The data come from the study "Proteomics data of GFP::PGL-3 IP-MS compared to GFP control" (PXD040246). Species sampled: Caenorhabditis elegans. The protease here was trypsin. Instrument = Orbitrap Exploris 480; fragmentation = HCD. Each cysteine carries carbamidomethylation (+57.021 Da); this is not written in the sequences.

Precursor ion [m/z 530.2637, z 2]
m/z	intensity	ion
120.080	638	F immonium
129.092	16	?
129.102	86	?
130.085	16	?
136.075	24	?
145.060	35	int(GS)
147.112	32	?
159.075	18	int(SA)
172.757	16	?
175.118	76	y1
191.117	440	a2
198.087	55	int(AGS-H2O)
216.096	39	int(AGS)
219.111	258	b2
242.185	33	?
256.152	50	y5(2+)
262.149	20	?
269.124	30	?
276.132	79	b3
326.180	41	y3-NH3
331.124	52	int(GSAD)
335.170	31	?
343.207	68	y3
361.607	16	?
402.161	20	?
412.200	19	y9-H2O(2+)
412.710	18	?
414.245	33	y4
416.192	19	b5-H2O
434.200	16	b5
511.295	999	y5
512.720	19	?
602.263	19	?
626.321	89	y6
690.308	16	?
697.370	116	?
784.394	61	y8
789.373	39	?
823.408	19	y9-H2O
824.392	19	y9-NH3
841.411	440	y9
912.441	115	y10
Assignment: FAGSADPAPAR [99%]
Error: -1.6 ppm | Share of listed intensity explained: 87% | From protein: Protein YIF1 (yif-1, Q2PJ77) | Protein positions: 158-168 | Order not fixed by the main ion series: S4-A5, P9-A10